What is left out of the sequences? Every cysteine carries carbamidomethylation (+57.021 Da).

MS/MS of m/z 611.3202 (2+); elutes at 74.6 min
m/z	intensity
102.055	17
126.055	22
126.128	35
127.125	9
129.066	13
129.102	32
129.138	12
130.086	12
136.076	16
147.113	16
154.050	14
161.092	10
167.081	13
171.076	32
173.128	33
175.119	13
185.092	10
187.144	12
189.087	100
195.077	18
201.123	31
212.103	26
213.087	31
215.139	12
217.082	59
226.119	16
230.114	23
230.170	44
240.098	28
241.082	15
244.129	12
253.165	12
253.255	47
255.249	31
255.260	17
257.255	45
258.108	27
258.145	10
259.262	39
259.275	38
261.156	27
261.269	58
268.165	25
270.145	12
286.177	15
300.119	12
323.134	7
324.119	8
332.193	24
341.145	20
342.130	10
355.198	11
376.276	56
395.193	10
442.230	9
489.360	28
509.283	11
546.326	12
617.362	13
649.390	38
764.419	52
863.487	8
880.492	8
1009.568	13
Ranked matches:
1. SETSSLATLANK (99%)
Molecular formula: C50H88N14O21
Precursor error: +0.8 ppm
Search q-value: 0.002
Species: Mytilus galloprovincialis
Precursor neutral mass: 1220.626 Da
Order not shown by the fragments: S1-E2, T3-L6, T8-L9
Annotation:
102.055	17	immonium E
126.055	22	unknown
126.128	35	unknown
127.125	9	unknown
129.066	13	unknown
129.102	32	y1-H2O
129.138	12	unknown
130.086	12	y1-NH3
136.076	16	unknown
147.113	16	y1
154.050	14	unknown
161.092	10	unknown
167.081	13	unknown
171.076	32	unknown
173.128	33	unknown
175.119	13	unknown
185.092	10	unknown
187.144	12	unknown
189.087	100	a2
195.077	18	unknown
201.123	31	unknown
212.103	26	unknown
213.087	31	unknown
215.139	12	unknown
217.082	59	b2
226.119	16	unknown
230.114	23	unknown
230.170	44	unknown
240.098	28	unknown
241.082	15	unknown
244.129	12	y2-NH3
253.165	12	unknown
253.255	47	unknown
255.249	31	unknown
255.260	17	unknown
257.255	45	unknown
258.108	27	unknown
258.145	10	unknown
259.262	39	unknown
259.275	38	unknown
261.156	27	y2
261.269	58	unknown
268.165	25	unknown
270.145	12	unknown
286.177	15	unknown
300.119	12	b3-H2O
323.134	7	unknown
324.119	8	unknown
332.193	24	y3
341.145	20	unknown
342.130	10	unknown
355.198	11	unknown
376.276	56	unknown
395.193	10	unknown
442.230	9	unknown
489.360	28	unknown
509.283	11	unknown
546.326	12	y5
617.362	13	y6
649.390	38	unknown
764.419	52	unknown
863.487	8	unknown
880.492	8	unknown
1009.568	13	unknown

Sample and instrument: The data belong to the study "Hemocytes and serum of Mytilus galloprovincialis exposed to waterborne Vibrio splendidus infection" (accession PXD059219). Sample source (organism): Mytilus galloprovincialis. Recorded for this sample: run type: fraction series; material: hemocytes; tmt mix: 5 control and 5 Vibrio splendidus infected pools; fraction: high pH fraction 1. Proteins were cut into peptides with trypsin. MS used: LTQ Orbitrap Elite.